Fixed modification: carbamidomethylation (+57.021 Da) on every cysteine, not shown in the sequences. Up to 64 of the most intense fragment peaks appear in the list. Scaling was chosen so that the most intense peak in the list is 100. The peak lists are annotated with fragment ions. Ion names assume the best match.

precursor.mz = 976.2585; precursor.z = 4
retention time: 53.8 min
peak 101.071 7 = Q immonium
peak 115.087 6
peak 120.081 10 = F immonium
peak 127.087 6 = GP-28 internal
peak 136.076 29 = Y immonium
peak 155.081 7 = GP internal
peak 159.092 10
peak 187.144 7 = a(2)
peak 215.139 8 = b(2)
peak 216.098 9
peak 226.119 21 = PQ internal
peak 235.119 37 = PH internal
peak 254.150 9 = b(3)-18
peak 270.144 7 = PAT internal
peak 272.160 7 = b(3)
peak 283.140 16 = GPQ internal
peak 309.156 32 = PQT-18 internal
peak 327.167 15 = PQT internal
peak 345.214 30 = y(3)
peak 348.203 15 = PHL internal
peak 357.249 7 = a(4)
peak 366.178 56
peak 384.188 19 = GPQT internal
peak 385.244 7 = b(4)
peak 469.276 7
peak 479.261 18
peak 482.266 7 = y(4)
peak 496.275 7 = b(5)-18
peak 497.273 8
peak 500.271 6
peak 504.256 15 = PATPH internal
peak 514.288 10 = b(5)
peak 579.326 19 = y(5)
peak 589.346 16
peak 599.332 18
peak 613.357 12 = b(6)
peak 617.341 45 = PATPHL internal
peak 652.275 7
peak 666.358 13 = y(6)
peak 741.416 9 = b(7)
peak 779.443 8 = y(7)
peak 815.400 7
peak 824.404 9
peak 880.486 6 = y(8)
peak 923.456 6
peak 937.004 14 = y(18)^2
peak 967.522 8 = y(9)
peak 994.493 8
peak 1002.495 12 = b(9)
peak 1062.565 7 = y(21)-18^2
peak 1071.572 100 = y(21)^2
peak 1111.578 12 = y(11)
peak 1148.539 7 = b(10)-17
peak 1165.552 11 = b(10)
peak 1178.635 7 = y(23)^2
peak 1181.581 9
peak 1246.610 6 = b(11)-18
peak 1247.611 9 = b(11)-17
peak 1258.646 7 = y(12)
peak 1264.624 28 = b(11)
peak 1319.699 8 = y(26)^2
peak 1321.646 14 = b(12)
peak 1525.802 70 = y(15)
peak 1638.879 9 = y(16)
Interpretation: LTGLEVQNM[Oxidation]YVGPQTIPATPHLPGLFGSSTLSPHPTK
Match probability: 0.99
Other contenders: none found
Formula: C176H277N45O53S
Theoretical neutral mass: 3901.0084 Da
Intensity explained: 80%
Bonds covered: 24 of 36
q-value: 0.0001
Taxon: Homo sapiens
Neutral mass: 3901.005 Da
Order not fixed by the main ion series: L1-T2, N8-M9, P13-Q14, T15-I16, P17-T19, P20-H21, P23-L25, G27-S28, P35-K37

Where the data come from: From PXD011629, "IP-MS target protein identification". The sample was digested using trypsin. Method used for fragmentation: HCD.